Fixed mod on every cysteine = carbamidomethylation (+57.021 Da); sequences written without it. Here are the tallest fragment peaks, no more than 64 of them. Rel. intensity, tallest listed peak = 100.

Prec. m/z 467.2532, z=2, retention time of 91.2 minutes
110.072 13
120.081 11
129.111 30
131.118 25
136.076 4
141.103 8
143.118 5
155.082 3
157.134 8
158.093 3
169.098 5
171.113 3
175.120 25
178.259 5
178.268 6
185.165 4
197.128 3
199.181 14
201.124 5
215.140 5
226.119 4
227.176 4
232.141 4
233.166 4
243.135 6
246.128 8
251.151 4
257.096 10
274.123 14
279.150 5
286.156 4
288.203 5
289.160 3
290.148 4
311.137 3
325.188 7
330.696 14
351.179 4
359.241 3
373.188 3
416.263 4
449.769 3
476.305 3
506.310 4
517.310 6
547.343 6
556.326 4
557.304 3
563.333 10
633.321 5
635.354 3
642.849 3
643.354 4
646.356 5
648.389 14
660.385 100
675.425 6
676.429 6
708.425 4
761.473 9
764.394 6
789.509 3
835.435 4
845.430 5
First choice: LCPGFALR, almost certain
Modifications: only the fixed ones | Precursor error: +1.8 ppm | Share of listed intensity explained: 39% | Measured neutral mass: 932.492 Da | Residues the ladder does not order: L1-C2
Assigned peaks:
y6	660.385
y1	175.120
y6²⁺	330.696
b2	274.123
F immonium	120.081
y5	563.333
a2	246.128
y2	288.203
y6-NH3	643.354
y4	506.310
internal PGFA	373.188
y3	359.241
y1-NH3	158.093

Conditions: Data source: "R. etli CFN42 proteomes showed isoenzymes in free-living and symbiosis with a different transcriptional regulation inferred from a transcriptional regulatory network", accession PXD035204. Sample organism: Rhizobium etli CFN 42. Conditions of this sample: strain: CFN42; material: free-living cells; setting: free-living culture; time: 6 h growth; medium: minimal medium with ammonium chloride and succinate. The enzyme used for digestion was trypsin. Instrument: LTQ, HCD.